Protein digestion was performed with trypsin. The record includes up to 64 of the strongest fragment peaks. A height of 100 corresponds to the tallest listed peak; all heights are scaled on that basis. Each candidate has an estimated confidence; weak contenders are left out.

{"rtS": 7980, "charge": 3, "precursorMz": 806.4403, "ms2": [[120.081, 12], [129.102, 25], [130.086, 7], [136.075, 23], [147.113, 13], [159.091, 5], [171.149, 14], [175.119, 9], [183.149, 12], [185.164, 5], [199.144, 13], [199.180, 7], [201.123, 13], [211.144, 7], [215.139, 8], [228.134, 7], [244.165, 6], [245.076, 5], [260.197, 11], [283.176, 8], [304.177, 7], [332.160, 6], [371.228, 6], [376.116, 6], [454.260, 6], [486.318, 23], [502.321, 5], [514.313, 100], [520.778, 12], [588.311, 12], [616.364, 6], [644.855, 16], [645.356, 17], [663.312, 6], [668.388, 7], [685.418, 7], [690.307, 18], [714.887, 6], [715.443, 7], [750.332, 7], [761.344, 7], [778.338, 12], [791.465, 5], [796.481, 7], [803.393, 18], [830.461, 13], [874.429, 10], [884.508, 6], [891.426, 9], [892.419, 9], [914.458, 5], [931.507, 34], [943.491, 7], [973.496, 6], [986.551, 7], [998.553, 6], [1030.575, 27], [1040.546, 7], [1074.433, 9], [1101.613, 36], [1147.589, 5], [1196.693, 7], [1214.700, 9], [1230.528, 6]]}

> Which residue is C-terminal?
K (lysine).

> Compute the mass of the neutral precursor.
2416.299 Da [(m/z − 1.00728) × 3].

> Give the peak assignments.
120.081 = F immonium; 129.102 = y1-H2O; 130.086 = y1-NH3; 136.075 = Y immonium; 147.113 = y1; 183.149 = int(PI-CO); 201.123 = int(VT); 211.144 = int(PI); 228.134 = int(NL); 245.076 = int(ED); 260.197 = y2; 283.176 = int(PGK); 304.177 = b2; 371.228 = y3-H2O; 454.260 = b8-H2O²⁺; 486.318 = a4; 502.321 = y4; 514.313 = b4; 520.778 = b9²⁺; 616.364 = y5; 668.388 = b6; 690.307 = int(PGKEDY); 796.481 = b7; 830.461 = y7; 931.507 = y8; 943.491 = y17-H2O²⁺; 1030.575 = y9; 1040.546 = b9; 1101.613 = y10; 1196.693 = y11-H2O; 1214.700 = y11

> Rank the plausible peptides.
RFPIPGKEDYIAVTDVNLEIK - 99%